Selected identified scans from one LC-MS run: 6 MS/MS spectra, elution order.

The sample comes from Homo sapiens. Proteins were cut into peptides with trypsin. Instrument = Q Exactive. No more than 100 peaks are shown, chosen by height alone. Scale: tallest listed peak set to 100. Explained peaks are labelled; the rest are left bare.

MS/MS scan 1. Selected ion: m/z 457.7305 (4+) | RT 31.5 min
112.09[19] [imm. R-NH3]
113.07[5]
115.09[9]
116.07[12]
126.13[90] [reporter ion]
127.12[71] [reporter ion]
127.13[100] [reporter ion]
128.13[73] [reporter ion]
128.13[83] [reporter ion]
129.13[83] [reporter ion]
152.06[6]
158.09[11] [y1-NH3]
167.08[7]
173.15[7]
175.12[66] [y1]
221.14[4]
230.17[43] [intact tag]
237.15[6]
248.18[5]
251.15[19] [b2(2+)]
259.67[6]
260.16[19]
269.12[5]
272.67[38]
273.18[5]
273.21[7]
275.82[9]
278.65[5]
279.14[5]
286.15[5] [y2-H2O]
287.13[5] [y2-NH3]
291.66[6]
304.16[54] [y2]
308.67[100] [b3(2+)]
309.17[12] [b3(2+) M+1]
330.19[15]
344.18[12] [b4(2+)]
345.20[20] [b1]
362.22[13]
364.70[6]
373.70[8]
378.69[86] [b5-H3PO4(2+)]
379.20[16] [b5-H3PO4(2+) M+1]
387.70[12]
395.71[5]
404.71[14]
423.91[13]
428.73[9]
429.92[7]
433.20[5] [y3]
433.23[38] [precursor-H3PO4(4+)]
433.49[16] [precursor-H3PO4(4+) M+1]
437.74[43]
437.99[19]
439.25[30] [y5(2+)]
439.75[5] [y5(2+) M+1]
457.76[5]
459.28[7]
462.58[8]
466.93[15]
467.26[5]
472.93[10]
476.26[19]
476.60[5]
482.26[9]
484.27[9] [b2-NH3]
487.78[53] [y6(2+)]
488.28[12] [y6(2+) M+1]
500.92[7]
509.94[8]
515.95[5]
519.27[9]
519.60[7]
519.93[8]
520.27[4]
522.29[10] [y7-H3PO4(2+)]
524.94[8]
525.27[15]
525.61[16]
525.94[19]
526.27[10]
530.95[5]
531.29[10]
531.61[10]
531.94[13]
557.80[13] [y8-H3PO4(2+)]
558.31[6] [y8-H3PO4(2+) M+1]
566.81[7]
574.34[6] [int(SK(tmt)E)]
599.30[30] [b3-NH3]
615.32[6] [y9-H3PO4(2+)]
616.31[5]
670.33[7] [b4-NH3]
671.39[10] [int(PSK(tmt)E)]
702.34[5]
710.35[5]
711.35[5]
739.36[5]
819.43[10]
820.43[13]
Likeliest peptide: (tmt)-DRDAS(ph)PSK(tmt)EER
ID confidence: 99%
Elemental formula: C66[13C]8H125N20[15N]2O29P | Share of listed intensity explained: 66% | Measured neutral mass: 1826.893 Da

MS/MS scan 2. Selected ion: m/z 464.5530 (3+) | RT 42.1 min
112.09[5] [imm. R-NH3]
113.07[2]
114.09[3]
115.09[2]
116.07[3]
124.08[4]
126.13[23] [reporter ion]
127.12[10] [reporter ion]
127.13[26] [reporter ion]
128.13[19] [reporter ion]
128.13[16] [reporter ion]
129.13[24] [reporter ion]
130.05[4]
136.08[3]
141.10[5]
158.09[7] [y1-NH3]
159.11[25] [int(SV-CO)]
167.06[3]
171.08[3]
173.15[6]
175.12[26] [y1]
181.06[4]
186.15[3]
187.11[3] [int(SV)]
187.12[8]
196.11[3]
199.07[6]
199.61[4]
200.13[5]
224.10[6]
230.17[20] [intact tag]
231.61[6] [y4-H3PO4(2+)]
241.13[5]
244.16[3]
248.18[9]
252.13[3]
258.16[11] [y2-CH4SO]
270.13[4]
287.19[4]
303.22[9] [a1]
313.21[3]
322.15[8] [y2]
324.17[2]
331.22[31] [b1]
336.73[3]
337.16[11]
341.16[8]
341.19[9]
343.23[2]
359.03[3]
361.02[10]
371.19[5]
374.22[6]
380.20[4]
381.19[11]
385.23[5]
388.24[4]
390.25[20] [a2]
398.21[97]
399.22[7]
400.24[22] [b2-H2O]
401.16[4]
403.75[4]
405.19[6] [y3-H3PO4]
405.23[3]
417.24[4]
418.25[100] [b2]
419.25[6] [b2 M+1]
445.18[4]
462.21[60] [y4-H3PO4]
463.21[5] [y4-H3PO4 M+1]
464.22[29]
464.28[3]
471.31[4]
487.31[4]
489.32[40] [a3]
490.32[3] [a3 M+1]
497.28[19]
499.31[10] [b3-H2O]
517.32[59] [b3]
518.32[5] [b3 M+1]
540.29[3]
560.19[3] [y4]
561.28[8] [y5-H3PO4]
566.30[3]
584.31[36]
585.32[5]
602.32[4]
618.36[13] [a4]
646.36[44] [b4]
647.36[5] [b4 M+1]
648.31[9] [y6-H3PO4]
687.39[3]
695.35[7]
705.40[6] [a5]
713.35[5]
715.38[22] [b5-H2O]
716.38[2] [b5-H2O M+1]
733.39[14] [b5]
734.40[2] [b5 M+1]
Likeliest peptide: (tmt)-TSVESVGT(ph)M(ox)R
ID confidence: 99%
Elemental formula: C50[13C]4H96N14[15N]O23PS | Share of listed intensity explained: 63% | Measured neutral mass: 1390.637 Da

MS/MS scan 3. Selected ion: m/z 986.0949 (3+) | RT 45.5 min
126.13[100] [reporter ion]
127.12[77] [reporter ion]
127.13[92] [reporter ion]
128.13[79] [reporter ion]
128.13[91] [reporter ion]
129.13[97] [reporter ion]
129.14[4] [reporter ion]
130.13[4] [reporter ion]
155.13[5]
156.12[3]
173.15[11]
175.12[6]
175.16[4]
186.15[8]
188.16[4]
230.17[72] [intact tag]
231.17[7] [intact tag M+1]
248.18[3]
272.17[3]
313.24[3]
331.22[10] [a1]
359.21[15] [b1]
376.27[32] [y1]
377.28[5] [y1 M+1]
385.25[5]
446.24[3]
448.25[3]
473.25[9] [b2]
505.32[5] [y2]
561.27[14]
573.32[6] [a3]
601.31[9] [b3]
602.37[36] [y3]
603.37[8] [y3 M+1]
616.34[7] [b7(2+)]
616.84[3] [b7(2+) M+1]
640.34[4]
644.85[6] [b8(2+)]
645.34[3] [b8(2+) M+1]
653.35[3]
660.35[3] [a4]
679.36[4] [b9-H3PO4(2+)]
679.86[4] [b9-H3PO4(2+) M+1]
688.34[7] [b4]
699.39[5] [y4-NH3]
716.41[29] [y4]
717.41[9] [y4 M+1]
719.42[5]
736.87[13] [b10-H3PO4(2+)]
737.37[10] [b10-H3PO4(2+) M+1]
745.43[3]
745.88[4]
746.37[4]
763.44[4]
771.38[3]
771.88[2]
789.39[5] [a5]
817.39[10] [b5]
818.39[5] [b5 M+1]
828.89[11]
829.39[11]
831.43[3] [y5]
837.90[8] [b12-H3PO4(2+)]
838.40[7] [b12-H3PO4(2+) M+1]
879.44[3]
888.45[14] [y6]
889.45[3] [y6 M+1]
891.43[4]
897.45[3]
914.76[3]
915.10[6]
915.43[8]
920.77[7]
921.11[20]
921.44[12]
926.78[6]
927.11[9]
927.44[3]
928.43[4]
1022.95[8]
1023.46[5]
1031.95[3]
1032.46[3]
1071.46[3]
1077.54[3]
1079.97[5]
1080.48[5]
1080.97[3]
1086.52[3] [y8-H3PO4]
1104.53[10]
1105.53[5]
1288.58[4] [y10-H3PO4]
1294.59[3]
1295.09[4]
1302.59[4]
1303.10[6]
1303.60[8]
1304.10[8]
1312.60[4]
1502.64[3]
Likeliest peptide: (tmt)-ENQSEGK(tmt)GS(ph)DSDS(ph)EGDNPEK(tmt)
ID confidence: 90%
Runners-up: (tmt)-ENQSEGK(tmt)GS(ph)DS(ph)DSEGDNPEK(tmt) (prob. 5%)
Same sequence; the site is what is uncertain.
Elemental formula: C104[13C]12H187N28[15N]3O54P2 | Share of listed intensity explained: 75% | Measured neutral mass: 2955.263 Da

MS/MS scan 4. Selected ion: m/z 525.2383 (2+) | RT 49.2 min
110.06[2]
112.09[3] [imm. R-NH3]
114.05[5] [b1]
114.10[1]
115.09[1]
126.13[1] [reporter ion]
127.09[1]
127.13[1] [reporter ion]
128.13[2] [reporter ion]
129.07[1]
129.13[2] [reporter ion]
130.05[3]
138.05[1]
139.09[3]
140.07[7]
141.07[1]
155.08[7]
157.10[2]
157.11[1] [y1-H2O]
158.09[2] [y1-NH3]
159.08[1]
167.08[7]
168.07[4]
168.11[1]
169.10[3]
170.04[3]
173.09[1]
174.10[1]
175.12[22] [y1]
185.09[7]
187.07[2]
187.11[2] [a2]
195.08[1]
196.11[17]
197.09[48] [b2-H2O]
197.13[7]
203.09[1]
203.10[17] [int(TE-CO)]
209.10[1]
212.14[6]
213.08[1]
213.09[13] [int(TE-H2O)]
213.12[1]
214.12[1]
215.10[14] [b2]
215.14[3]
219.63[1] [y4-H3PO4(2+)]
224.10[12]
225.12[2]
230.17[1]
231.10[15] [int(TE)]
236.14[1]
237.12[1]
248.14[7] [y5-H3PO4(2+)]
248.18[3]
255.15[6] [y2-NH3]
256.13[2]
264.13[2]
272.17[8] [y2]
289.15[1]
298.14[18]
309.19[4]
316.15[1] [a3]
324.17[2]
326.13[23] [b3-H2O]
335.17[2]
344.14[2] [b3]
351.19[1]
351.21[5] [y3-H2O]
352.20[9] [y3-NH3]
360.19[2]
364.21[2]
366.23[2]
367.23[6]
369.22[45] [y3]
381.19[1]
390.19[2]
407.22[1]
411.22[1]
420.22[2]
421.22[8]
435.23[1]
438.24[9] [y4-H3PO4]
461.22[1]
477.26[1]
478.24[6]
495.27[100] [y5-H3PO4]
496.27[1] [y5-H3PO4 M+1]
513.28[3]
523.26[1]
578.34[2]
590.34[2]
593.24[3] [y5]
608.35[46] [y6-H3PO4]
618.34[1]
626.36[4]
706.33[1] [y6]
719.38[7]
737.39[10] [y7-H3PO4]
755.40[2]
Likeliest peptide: (ac)-ATEIGS(ph)PPR
ID confidence: 99%
Elemental formula: C41H69N12O18P | Share of listed intensity explained: 67% | Measured neutral mass: 1048.462 Da

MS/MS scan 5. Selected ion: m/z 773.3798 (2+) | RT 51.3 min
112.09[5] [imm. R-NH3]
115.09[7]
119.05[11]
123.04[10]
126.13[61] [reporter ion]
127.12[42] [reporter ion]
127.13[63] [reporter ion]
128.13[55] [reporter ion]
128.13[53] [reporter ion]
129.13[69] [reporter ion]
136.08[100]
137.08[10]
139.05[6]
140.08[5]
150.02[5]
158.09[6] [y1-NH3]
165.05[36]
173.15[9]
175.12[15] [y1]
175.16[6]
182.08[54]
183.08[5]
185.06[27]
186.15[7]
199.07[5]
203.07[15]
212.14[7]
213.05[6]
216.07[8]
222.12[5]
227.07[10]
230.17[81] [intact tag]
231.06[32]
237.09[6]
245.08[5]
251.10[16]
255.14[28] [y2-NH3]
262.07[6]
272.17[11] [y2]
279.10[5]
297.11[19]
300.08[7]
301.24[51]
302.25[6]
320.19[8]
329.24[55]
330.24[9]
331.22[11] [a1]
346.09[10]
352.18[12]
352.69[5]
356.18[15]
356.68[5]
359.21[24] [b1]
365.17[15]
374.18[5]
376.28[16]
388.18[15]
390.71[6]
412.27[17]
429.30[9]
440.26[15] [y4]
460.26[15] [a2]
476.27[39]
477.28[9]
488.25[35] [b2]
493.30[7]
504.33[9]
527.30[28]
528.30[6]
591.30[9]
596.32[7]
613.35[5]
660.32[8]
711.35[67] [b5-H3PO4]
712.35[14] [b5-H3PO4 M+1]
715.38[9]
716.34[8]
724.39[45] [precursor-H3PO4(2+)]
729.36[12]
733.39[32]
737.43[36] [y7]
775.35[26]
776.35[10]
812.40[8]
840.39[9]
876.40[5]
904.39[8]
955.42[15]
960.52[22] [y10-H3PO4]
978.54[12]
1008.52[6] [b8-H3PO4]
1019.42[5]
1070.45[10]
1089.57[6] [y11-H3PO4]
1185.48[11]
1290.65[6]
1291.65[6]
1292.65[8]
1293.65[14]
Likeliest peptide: (tmt)-EEPGS(ph)PLSPAPR
ID confidence: 99%
Elemental formula: C61[13C]4H106N16[15N]O24P | Share of listed intensity explained: 43% | Measured neutral mass: 1544.745 Da

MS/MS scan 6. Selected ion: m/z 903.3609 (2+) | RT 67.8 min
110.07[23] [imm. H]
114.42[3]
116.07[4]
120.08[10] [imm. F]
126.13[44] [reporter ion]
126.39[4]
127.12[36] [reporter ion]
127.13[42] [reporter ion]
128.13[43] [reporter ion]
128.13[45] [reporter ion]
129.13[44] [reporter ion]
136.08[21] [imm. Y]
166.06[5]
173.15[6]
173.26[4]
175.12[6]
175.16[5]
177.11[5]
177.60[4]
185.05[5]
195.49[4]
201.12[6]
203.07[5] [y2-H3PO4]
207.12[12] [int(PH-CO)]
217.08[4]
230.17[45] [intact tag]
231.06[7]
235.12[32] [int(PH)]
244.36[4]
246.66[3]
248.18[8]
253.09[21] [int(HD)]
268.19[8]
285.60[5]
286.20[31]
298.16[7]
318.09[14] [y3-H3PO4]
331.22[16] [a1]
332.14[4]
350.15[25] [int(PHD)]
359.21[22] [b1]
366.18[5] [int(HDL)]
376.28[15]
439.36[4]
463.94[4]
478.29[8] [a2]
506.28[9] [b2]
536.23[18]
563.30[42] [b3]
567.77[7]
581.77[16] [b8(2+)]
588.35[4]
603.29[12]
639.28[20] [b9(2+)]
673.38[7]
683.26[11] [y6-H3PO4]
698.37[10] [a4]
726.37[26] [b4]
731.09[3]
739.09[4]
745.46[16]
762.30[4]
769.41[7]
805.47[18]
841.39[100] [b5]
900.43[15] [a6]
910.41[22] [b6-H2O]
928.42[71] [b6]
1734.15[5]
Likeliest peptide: (tmt)-EFGYDSPHDLDS(ph)D
ID confidence: 99%
Elemental formula: C72[13C]4H106N16[15N]O32P | Share of listed intensity explained: 76% | Measured neutral mass: 1804.707 Da